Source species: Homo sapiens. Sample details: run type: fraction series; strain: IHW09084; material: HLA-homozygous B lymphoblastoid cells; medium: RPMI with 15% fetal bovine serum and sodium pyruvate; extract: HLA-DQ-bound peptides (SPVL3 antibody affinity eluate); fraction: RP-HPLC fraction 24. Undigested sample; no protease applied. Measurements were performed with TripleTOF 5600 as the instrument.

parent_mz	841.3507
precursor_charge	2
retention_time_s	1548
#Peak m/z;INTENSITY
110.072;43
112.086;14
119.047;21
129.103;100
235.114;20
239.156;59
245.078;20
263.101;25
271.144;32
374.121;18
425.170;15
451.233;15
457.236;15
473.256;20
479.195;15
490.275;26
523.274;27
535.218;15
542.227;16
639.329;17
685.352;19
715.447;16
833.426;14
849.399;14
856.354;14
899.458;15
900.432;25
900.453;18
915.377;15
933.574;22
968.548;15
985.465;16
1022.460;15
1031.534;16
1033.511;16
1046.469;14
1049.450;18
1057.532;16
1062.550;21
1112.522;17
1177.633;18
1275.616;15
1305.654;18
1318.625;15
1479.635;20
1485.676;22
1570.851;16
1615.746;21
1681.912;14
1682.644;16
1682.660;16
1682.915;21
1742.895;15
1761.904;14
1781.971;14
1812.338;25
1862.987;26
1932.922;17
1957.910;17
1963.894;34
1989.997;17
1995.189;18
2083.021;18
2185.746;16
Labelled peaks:
y7: 899.46
y8: 1046.47
b2: 263.10
y1-H2O: 129.10
Proposed sequence: FDEDEM[Oxidation]FYVDLDK
Match confidence: good, 90%
Mass error: +0.2 ppm; Explained intensity: 12%; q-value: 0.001; Protein match: HLA class II histocompatibility antigen, DP alpha 1 chain (HLA-DPA1, P20036); Residues: 57-69; Species: Homo sapiens; Observed mass: 1680.687 Da